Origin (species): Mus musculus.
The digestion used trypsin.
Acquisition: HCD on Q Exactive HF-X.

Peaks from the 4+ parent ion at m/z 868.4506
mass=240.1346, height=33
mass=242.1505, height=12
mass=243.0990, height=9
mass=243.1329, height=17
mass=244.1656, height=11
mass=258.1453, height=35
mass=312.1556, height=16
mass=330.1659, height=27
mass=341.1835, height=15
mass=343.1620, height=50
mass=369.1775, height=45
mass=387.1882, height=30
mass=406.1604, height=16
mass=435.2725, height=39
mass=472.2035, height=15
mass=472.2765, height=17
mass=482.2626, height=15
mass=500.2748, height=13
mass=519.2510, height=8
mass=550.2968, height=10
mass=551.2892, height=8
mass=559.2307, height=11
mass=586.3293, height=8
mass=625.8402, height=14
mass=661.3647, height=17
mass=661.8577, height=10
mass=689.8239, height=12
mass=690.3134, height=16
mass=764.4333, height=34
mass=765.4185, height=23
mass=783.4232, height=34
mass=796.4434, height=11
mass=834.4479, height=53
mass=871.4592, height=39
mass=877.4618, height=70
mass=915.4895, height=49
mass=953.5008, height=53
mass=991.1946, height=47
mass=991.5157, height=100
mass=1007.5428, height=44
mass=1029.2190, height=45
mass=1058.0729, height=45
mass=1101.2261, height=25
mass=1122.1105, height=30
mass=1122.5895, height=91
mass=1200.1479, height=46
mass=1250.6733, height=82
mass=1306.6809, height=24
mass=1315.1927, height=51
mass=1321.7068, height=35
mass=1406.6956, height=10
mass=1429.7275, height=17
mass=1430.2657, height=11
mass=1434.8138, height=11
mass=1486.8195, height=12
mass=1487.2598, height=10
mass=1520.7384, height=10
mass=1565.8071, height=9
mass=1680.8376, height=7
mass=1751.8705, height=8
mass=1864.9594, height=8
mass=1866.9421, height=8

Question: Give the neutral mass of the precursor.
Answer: Multiplying (m/z − 1.00728) by 4 gives a neutral mass of 3469.773 Da.

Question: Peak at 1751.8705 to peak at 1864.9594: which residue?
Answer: A residue mass of 113.0841, that of leucine or isoleucine (L/I), matches the observed gap of 113.0889.

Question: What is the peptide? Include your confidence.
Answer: GLSELNDIETGVQHILADMIAKDKDTLDFIR 0.99

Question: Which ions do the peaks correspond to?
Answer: y(3) 435.2725 | y(4) 550.2968 | y(6) 764.4333 | y(8) 1007.5428 | y(9) 1122.5895 | y(10) 1250.6733 | y(10) 2+ 625.8402 | y(11) 1321.7068 | y(11) 2+ 661.3647 | y(12) 1434.8138 | y(13) 1565.8071 | y(13) 2+ 783.4232 | y(14) 1680.8376 | y(15) 1751.8705 | y(16) 1864.9594 | y(18) 2+ 1058.0729 | y(19) 2+ 1122.1105 | y(21) 2+ 1200.1479 | y(23) 2+ 1315.1927 | y(26) 3+ 991.1946 | b(3) 258.1453 | b(4) 387.1882 | b(5) 500.2748 | y(23)-NH3 2+ 1306.6809 | b(3)-H2O 240.1346 | b(4)-H2O 369.1775 | b(5)-H2O 482.2626 | a(5) 472.2765 | internal EL 243.1329 | internal LSE-H2O 312.1556 | internal LSE 330.1659 | internal LND 343.1620 | internal ELND 472.2035